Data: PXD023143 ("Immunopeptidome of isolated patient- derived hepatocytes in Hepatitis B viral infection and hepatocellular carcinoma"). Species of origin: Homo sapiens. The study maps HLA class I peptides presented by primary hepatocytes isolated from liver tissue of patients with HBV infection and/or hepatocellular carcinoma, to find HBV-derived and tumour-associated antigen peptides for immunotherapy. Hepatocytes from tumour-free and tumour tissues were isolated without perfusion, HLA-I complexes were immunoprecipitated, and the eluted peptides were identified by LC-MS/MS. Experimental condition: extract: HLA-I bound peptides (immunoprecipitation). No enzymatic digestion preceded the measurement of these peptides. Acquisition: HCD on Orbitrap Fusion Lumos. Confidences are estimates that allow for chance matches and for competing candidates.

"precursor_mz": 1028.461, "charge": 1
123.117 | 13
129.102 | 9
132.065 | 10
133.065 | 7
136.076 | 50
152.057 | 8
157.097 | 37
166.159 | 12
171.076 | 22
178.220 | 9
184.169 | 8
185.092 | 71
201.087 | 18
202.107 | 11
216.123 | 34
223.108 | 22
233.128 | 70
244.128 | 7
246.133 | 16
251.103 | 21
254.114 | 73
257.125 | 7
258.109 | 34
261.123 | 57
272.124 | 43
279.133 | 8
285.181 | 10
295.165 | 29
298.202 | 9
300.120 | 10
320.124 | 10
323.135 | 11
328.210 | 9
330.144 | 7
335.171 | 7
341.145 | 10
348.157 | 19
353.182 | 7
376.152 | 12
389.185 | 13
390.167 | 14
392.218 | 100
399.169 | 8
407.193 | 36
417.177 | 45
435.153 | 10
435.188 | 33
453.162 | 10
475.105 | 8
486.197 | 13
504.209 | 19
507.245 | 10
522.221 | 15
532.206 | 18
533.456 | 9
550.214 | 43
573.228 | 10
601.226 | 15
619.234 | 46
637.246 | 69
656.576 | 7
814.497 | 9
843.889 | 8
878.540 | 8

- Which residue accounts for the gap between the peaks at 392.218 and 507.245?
  The peaks are 115.027 apart, matching aspartate (D) with residue mass 115.027.

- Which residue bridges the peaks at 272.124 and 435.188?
  gap=163.064; residue=tyrosine (Y); residue mass=163.063

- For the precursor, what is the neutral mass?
  The m/z less the proton mass (1.00728), all multiplied by 1, is 1027.454 Da.

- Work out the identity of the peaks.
  295.165 [y2]; 392.218 [y3]; 507.245 [y4]; 185.092 [b2]; 272.124 [b3]; 435.188 [b4]; 522.221 [b5]; 637.246 [b6]; 417.177 [b4-18]; 504.209 [b5-18]; 619.234 [b6-18]; 157.097 [a2]; 244.128 [a3]; 407.193 [a4]; 223.108 [internal SY-28]; 233.128 [internal PY-28]; 251.103 [internal SY]; 261.123 [internal PY]; 300.120 [internal SDP]; 330.144 [internal PSY-18]; 348.157 [internal PSY]; 376.152 [internal DPY]; 453.162 [internal SYSD]; 550.214 [internal PSYSD]; 136.076 [imm Y]

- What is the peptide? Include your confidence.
  #1 SPSYSDPYL | 99%

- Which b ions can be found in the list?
  b2, b3, b4, b5 and b6.

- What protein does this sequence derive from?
  Transcriptional enhancer factor TEF-3 (TEAD4, Q15561), residues 254 to 262.

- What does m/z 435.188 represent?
  The signal at m/z 435.188 is annotated b4: the first 4 residues (SPSY), charge 1+.

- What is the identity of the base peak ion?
  The annotation at m/z 392.218 is y3, which stands for the last 3 residues (PYL), charge 1+.